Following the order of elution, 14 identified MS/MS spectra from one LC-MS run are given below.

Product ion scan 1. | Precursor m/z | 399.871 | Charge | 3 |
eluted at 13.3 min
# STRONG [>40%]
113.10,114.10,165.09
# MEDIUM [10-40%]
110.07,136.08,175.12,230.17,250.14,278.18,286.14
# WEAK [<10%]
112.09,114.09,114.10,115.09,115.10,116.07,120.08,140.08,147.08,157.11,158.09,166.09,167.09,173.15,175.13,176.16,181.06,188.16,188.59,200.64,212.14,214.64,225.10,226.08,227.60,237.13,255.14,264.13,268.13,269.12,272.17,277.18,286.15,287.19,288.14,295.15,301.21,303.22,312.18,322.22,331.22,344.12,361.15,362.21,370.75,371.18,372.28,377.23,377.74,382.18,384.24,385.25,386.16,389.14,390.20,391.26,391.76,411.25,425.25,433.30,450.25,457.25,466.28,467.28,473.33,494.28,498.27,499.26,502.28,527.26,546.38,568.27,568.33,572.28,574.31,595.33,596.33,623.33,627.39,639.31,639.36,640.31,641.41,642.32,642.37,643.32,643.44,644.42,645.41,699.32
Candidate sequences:
1. [+229.1629]-C[+57.0215]HVDGGAPR	90%
Intensity explained: 18%
Labelled peaks:
110.07: imm(H)
112.09: imm(R-NH3)
157.11: y1-H2O
158.09: y1-NH3
175.12: y1
230.17: tag ion
255.14: y2-NH3
264.13: b2(2+)
272.17: y2
362.21: a1
371.18: b4(2+)
390.20: b1
457.25: y5
499.26: a2
527.26: b2
572.28: y6

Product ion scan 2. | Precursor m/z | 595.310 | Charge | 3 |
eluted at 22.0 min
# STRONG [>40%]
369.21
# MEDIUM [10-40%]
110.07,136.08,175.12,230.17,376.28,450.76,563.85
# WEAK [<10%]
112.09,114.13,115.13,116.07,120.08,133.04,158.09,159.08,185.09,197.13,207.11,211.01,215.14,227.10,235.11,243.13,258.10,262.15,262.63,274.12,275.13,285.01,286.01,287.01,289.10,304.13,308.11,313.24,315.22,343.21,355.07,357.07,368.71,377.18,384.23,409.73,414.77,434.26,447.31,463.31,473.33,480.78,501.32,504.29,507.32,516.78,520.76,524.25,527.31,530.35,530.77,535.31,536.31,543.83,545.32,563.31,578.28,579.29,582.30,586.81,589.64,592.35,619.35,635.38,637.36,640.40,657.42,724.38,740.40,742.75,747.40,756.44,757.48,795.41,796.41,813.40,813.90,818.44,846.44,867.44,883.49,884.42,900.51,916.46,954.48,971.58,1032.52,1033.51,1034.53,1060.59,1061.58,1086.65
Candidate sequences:
1. [+229.1629]-RGTIQDC[+57.0215]STC[+57.0215]K[+229.1629]	90%
Intensity explained: 18%
Labelled peaks:
112.09: imm(R-NH3)
133.04: imm(C(cam))
230.17: tag ion
376.28: y1
450.76: b6(2+)
527.31: b3-NH3
530.77: b7(2+)
536.31: y2
589.64: precursor-NH3(3+)
637.36: y3
640.40: b4-NH3
657.42: b4
724.38: y4
883.49: b6-NH3
884.42: y5
900.51: b6

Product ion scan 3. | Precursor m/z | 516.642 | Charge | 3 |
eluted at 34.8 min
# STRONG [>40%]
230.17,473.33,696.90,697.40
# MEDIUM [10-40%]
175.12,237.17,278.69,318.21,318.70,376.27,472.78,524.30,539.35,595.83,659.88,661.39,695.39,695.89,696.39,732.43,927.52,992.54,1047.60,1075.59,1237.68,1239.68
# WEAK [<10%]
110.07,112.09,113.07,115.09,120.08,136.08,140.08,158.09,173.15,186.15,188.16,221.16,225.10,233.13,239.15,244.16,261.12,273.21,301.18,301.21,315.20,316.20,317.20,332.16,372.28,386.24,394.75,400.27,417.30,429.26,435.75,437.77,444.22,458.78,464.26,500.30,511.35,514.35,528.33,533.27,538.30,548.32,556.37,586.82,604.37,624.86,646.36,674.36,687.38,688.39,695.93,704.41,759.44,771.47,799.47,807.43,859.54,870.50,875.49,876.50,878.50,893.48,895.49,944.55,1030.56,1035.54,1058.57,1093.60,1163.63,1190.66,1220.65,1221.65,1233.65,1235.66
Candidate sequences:
1. [+229.1629]-AVRPYAGMPK[+229.1629]	99%
Intensity explained: 45%
Labelled peaks:
112.09: imm(R-NH3)
136.08: imm(Y)
230.17: tag ion
237.17: y2(2+)
273.21: a1
278.69: b3(2+)
301.21: b1
318.21: b4-H2O(2+)
318.70: b4-NH3(2+)
332.16: internal PYA
372.28: a2
376.27: y1
400.27: b2
435.75: b6-NH3(2+)
464.26: b7-NH3(2+)
472.78: b7(2+)
473.33: y2
538.30: b8(2+)
539.35: b3-NH3
556.37: b3
586.82: b9(2+)
604.37: y3
661.39: y4
732.43: y5
799.47: b5-NH3
870.50: b6-NH3
895.49: y6
927.52: b7-NH3
944.55: b7
992.54: y7
1047.60: a8
1058.57: b8-NH3
1075.59: b8

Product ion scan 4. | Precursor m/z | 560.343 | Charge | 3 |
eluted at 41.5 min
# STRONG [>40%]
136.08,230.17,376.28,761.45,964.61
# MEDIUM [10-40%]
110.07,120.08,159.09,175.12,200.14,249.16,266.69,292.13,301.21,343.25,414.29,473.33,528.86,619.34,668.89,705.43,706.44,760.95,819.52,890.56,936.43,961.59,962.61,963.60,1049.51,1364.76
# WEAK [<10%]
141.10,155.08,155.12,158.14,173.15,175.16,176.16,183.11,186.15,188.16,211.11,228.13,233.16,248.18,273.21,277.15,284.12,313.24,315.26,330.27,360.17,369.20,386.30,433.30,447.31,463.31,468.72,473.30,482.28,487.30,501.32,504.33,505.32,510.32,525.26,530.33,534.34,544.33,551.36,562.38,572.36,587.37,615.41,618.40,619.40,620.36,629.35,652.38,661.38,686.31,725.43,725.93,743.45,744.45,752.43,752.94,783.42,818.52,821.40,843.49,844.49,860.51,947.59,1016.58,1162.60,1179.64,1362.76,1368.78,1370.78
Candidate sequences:
1. [+229.1629]-IYNYYK[+229.1629]K[+229.1629]	90%
Intensity explained: 24%
Labelled peaks:
136.08: imm(Y)
230.17: tag ion
315.26: a1
343.25: b1
376.28: y1
530.33: y4(2+)
620.36: b3
652.38: b6(2+)
668.89: y6(2+)
783.42: b4

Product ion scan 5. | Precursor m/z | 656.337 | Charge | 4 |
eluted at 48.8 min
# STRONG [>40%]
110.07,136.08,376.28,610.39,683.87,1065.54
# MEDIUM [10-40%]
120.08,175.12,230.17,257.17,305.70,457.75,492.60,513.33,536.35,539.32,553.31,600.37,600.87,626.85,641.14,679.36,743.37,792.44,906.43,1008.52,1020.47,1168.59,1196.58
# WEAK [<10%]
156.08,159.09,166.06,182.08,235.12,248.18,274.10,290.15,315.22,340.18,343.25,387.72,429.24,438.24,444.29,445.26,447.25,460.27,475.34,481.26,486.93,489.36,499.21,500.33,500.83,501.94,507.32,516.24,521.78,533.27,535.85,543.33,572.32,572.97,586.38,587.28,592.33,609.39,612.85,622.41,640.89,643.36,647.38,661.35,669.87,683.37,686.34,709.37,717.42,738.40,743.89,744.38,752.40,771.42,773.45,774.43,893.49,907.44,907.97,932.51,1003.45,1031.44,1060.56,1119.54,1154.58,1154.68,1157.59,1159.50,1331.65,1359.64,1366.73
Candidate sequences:
1. [+229.1629]-K[+229.1629]MNSWFNHVNYGVAPEDR	99%
Intensity explained: 42%
Labelled peaks:
110.07: imm(H)
120.08: imm(F)
136.08: imm(Y)
159.09: imm(W)
175.12: y1
230.17: tag ion
290.15: y2
460.27: b4(2+)
499.21: y4-NH3
501.94: b8(3+)
516.24: y4
553.31: b5(2+)
572.97: b10(3+)
587.28: y5
626.85: b6(2+)
679.36: b13(3+)
683.87: b7(2+)
686.34: y6
743.37: y7
743.89: b8-NH3(2+)
744.38: b8-NH3(2+) M+1
752.40: b8(2+)
906.43: y8
1003.45: y9-NH3
1020.47: y9
1119.54: y10
1366.73: b7

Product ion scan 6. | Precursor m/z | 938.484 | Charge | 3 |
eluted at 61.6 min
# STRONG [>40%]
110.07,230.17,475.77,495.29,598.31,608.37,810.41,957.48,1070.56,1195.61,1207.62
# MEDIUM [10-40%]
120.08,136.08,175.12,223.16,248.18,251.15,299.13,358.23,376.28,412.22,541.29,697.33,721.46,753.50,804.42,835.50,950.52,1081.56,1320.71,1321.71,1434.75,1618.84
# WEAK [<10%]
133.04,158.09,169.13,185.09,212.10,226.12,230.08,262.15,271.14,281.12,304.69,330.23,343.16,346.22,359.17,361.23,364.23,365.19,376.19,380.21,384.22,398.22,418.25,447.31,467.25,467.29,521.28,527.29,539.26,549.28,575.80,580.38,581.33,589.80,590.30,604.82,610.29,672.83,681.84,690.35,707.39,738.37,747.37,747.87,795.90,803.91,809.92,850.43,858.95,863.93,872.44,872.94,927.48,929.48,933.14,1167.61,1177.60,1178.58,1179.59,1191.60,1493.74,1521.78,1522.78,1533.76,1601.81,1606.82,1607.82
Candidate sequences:
1. [+229.1629]-QHILNDMNPSNLHLFISAYNSR	99%
Intensity explained: 89%
Labelled peaks:
110.07: imm(H)
120.08: imm(F)
136.08: imm(Y)
158.09: y1-NH3
175.12: y1
185.09: internal PS
212.10: internal NP
223.16: internal HI-CO
230.08: internal ND
230.17: tag ion
251.15: internal HI
262.15: y2
281.12: internal NPS-H2O
299.13: internal NPS
304.69: b3(2+)
330.23: a1
343.16: internal LND
358.23: b1
359.17: y3-NH3
361.23: b4(2+)
364.23: internal HIL
365.19: internal NLH
376.19: y3
398.22: internal HLF
412.22: internal PSNL
418.25: b5(2+)
467.25: b6-NH3(2+)
467.29: a2
475.77: b6(2+)
495.29: b2
539.26: y4
541.29: b7(2+)
549.28: internal PSNLH
580.38: a3
589.80: b8-NH3(2+)
590.30: b8-NH3(2+) M+1
598.31: b8(2+)
608.37: b3
610.29: y5
681.84: b10-NH3(2+)
690.35: b10(2+)
697.33: y6
721.46: b4
738.37: b11-H2O(2+)
747.37: b11(2+)
747.87: b11(2+) M+1
803.91: b12(2+)
804.42: b12(2+) M+1
809.92: y14(2+)
810.41: y7
835.50: b5
863.93: b13-NH3(2+)
872.44: b13(2+)
872.94: b13(2+) M+1
950.52: b6
957.48: y8
1070.56: y9
1081.56: b7
1167.61: a8
1177.60: b8-H2O
1178.58: b8-NH3
1179.59: b8-NH3 M+1
1195.61: b8
1207.62: y10
1320.71: y11
1321.71: y11 M+1
1434.75: y12
1493.74: b11
1521.78: y13
1522.78: y13 M+1
1601.81: y14-NH3
1606.82: b12
1607.82: b12 M+1
1618.84: y14

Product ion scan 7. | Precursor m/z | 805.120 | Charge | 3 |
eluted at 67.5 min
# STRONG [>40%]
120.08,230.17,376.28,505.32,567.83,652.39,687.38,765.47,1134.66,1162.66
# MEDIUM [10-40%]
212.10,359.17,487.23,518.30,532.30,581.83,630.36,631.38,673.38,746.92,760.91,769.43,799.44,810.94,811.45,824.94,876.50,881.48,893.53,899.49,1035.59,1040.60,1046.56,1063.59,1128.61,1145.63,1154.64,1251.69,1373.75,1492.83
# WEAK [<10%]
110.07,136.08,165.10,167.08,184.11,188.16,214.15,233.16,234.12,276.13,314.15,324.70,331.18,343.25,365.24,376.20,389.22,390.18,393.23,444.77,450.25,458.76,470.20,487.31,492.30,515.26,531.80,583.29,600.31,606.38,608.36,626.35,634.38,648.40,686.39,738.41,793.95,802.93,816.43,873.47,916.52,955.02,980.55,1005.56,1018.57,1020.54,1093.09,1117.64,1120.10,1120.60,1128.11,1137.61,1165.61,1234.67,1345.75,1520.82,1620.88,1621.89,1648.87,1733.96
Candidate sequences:
1. [+229.1629]-YVRPGGGFVPNFQLFEK[+229.1629]	99%
Intensity explained: 78%
Labelled peaks:
120.08: imm(F)
136.08: imm(Y)
184.11: internal PN-CO
212.10: internal PN
230.17: tag ion
276.13: internal FQ
324.70: b3(2+)
359.17: internal PNF
365.24: a1
376.28: y1
389.22: internal FQL
390.18: internal NFQ
393.23: b1
450.25: b7-NH3(2+)
458.76: b7(2+)
487.23: internal PNFQ
487.31: y2-H2O
492.30: b2
505.32: y2
515.26: internal PGGGFV
532.30: b8(2+)
581.83: b9(2+)
600.31: internal PNFQL
626.35: y8(2+)
630.36: b10(2+)
631.38: b3-NH3
634.38: y3-H2O
648.40: b3
652.39: y3
687.38: b11(2+)
760.91: b12(2+)
765.47: y4
799.44: precursor-NH3(3+)
816.43: b13-NH3(2+)
824.94: b13(2+)
876.50: y5-NH3
881.48: b14(2+)
893.53: y5
899.49: b7-NH3
916.52: b7
955.02: b15(2+)
1035.59: a8
1040.60: y6
1046.56: b8-NH3
1063.59: b8
1134.66: a9
1137.61: y7-NH3
1145.63: b9-NH3
1154.64: y7
1162.66: b9
1234.67: y8-NH3
1251.69: y8
1345.75: a11
1373.75: b11
1492.83: a12
1520.82: b12
1620.88: a13
1621.89: a13 M+1
1648.87: b13

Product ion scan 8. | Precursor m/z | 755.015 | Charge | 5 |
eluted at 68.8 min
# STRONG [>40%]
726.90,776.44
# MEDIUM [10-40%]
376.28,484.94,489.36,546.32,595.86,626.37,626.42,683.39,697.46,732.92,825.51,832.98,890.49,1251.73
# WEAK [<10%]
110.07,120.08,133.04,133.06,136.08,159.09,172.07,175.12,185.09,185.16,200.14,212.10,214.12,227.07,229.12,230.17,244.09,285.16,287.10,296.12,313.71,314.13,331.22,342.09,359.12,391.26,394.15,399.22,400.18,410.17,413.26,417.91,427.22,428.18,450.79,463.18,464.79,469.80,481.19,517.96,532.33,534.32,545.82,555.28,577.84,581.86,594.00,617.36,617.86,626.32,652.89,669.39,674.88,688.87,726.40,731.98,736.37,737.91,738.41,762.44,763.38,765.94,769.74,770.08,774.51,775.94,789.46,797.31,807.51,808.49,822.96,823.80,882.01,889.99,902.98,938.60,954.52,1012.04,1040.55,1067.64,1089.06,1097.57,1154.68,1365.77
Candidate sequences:
1. [+229.1629]-K[+229.1629]GHFYVFDVLDQDGNIVNPSEIQAHLK[+229.1629]	99%
Intensity explained: 83%
Labelled peaks:
110.07: imm(H)
120.08: imm(F)
136.08: imm(Y)
172.07: internal GN
185.09: internal PS
212.10: internal NP
214.12: internal VN
229.12: internal LD
230.17: tag ion
244.09: internal DQ
285.16: internal GNI
287.10: internal DGN
296.12: internal PSE-H2O
313.71: y3(2+)
314.13: internal PSE
359.12: internal DQD
376.28: y1
391.26: b3(2+)
400.18: internal DGNI
413.26: y5(2+)
417.91: y9(3+)
427.22: internal PSEI
428.18: internal NPSE
464.79: b4(2+)
469.80: y6(2+)
484.94: b8(3+)
489.36: y2
517.96: b9(3+)
534.32: y7(2+)
546.32: b5(2+)
555.28: internal PSEIQ
577.84: y8(2+)
594.00: b11(3+)
595.86: b6(2+)
617.36: y9-H2O(2+)
617.86: y9-H2O(2+) M+1
626.37: y9(2+)
626.42: y3
669.39: b7(2+)
674.88: y10-NH3(2+)
683.39: y10(2+)
697.46: y4
726.90: b8(2+)
732.92: y11(2+)
769.74: b16(3+)
770.08: b16(3+) M+1
776.44: b9(2+)
789.46: y12(2+)
808.49: y5-NH3
825.51: y5
832.98: b10(2+)
890.49: b11(2+)
938.60: y6
954.52: b12(2+)
1012.04: b13(2+)
1040.55: b14(2+)
1067.64: y7
1089.06: b15-NH3(2+)
1097.57: b15(2+)
1251.73: y9
1365.77: y10

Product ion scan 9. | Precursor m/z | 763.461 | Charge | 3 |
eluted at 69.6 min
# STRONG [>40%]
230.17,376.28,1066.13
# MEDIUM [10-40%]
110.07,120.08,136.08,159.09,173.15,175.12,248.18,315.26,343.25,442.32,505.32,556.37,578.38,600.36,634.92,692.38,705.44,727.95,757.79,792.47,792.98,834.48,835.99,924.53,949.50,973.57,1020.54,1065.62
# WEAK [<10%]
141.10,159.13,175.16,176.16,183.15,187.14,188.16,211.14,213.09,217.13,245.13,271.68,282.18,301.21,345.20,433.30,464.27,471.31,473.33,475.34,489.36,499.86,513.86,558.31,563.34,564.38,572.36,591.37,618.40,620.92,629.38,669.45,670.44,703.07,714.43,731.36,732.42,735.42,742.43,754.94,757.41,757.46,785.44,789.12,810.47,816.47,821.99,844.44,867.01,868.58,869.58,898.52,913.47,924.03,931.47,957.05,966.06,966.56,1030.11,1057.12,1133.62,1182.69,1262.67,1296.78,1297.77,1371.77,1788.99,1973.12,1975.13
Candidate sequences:
1. [+229.1629]-LVNLK[+229.1629]ELADESLEK[+229.1629]	99%
Intensity explained: 50%
Labelled peaks:
230.17: tag ion
315.26: a1
343.25: b1
376.28: y1
442.32: b2
505.32: y2
513.86: b5(2+)
556.37: b3
558.31: y8-H2O(2+)
578.38: b6(2+)
618.40: y3
634.92: b7(2+)
669.45: b4
670.44: b8(2+)
705.44: y4
714.43: internal NLK[+229.1629]E
727.95: b9(2+)
757.46: precursor-H2O(3+)
757.79: precursor-NH3(3+)
792.47: b10(2+)
792.98: b10(2+) M+1
810.47: y10(2+)
816.47: y5-H2O
834.48: y5
835.99: b11(2+)
867.01: y11(2+)
924.03: y12(2+)
924.53: y12(2+) M+1
949.50: y6
957.05: b13(2+)
973.57: y13(2+)
1020.54: y7
1133.62: y8
1262.67: y9

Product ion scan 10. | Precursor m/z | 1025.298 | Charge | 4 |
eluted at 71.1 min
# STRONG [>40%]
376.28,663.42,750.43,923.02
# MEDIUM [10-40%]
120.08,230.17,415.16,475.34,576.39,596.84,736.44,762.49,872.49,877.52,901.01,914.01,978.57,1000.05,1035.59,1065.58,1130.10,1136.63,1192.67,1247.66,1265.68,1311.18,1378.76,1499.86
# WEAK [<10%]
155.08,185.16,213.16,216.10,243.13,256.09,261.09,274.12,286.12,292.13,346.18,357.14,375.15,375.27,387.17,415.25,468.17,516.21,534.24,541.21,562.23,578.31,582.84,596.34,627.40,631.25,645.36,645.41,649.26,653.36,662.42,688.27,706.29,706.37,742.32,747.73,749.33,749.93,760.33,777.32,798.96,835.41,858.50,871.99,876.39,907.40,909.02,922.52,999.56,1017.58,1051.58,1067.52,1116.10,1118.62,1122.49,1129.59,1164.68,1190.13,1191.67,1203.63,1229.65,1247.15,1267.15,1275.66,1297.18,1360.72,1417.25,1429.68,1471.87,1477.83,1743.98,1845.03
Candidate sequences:
1. [+229.1629]-GQYQEK[+229.1629]PPLPFTPGMEFSGAVLETGTDVSTVK[+229.1629]	99%
Intensity explained: 85%
Labelled peaks:
120.08: imm(F)
155.08: internal PG
185.16: internal VL-CO
213.16: internal VL
216.10: internal SGA
230.17: tag ion
243.13: internal LE
261.09: internal ME
286.12: internal PGM
292.13: internal QY
346.18: internal PFT
375.15: internal TGTD
376.28: y1
387.17: internal TPGM
415.16: internal PGME
415.25: b2
475.34: y2
562.23: internal PGMEF
576.39: y3
578.31: b3
596.84: b6(2+)
645.36: b7(2+)
645.41: y4-H2O
649.26: internal PGMEFS
653.36: internal PPLPFT
663.42: y4
706.37: b4
750.43: b9(2+)
762.49: y5
798.96: b10(2+)
835.41: b5
872.49: b11(2+)
877.52: y6
914.01: b12-H2O(2+)
923.02: b12(2+)
978.57: y7
1000.05: b14(2+)
1017.58: y8-H2O
1035.59: y8
1065.58: b15(2+)
1118.62: y9-H2O
1130.10: b16(2+)
1136.63: y9
1164.68: a6
1192.67: b6
1203.63: b17(2+)
1247.15: b18(2+)
1247.66: y10-H2O
1265.68: y10
1267.15: b19-NH3(2+)
1275.66: b19(2+)
1311.18: b20(2+)
1360.72: b21(2+)
1378.76: y11
1417.25: b22(2+)
1471.87: a9
1477.83: y12
1499.86: b9
1743.98: b11
1845.03: b12

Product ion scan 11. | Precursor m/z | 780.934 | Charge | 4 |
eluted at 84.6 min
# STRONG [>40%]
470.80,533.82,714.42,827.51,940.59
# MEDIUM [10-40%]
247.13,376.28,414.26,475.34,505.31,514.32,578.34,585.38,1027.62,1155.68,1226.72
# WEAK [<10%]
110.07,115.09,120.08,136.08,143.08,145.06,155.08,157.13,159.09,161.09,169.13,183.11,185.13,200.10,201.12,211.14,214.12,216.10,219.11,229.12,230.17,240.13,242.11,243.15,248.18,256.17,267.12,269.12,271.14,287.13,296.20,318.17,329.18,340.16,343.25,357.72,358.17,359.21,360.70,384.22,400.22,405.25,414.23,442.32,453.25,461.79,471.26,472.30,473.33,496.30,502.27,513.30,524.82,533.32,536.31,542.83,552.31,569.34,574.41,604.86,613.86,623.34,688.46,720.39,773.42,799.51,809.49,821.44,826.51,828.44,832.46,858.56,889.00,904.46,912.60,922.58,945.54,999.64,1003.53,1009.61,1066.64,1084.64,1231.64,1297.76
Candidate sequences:
1. [+229.1629]-LVSDEMVVELIEK[+229.1629]NLETPSC[+57.0215]K[+229.1629]	90%
Intensity explained: 8%
Labelled peaks:
230.17: tag ion
343.25: b1
360.70: y4(2+)
376.28: y1
442.32: b2
536.31: y2
623.34: y3
720.39: y4
773.42: b5
821.44: y5
832.46: y10(2+)
889.00: y11(2+)
904.46: b6
945.54: y12(2+)
1003.53: b7
1231.64: b9

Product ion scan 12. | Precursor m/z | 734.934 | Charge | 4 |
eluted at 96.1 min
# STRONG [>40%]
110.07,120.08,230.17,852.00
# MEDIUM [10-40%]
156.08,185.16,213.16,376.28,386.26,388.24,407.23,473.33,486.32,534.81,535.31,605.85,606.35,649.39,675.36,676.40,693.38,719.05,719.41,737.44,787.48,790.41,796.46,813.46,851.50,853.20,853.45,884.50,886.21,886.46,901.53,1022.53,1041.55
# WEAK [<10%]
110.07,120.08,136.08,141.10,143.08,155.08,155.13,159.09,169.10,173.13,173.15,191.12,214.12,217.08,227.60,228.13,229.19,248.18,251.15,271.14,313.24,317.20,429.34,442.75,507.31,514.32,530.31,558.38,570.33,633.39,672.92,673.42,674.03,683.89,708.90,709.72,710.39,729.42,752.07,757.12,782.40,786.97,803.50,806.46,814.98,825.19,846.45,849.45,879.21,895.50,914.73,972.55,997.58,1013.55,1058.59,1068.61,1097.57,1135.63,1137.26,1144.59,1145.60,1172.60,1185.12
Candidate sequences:
1. [+229.1629]-IK[+229.1629]PLGFTEEVEVVLQFIC[+57.0215]K[+229.1629]	90%
Intensity explained: 27%
Labelled peaks:
120.08: imm(F)
230.17: tag ion
376.28: y1
649.39: y3
672.92: b8(2+)
673.42: b8(2+) M+1
737.44: b9(2+)
786.97: b10(2+)
796.46: y4
851.50: b11(2+)
852.00: b11(2+) M+1

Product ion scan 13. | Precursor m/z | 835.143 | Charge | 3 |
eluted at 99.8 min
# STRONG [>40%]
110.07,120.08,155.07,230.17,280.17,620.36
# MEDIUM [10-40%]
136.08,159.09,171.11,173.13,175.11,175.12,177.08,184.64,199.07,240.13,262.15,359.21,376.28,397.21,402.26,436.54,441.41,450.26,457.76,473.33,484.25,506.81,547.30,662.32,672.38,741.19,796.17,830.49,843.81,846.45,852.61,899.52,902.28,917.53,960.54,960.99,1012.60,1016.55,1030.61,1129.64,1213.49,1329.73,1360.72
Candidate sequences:
1. [+229.1629]-TAFAPLSLLGSSLGLALDWVSR	99%
Intensity explained: 50%
Labelled peaks:
120.08: imm(F)
159.09: imm(W)
171.11: internal LG
175.12: y1
230.17: tag ion
262.15: y2
402.26: b2
547.30: y4
620.36: b4
662.32: y5
830.49: b6
846.45: y7
899.52: b7-H2O
917.53: b7
1012.60: b8-H2O
1016.55: y9
1030.61: b8
1129.64: y10
1360.72: y13

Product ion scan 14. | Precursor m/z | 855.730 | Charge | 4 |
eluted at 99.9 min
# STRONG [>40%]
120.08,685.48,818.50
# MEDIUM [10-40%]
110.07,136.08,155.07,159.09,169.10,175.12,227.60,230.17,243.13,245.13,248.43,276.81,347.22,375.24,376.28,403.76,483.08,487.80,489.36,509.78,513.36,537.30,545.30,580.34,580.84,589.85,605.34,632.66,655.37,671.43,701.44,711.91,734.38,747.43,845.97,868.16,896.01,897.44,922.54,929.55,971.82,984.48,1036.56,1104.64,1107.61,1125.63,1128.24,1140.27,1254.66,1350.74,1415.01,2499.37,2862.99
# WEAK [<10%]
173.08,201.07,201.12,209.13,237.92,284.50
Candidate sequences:
1. [+229.1629]-ALVGTFMSALEMPGVSLTLMLVDEPVLK[+229.1629]	90%
Intensity explained: 32%
Labelled peaks:
120.08: imm(F)
230.17: tag ion
376.28: y1
489.36: y2
513.36: b3
671.43: b5
685.48: y4
818.50: b6
929.55: y6
1036.56: b8
1107.61: b9

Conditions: Species: Mus musculus. Tissue lysis in RIPA, acetone precipitation, trypsin digestion, TMT11plex labelling, ZIC-HILIC glycopeptide enrichment; Vanquish Neo nanoLC, Orbitrap Exploris 240, DDA stepped HCD. Conditions of this sample: strain: C57BL/6N; sex: male and female mixed in TMT set. Proteins were proteolysed with trypsin. The spectra come from Orbitrap Exploris 240, and fragmentation was by HCD.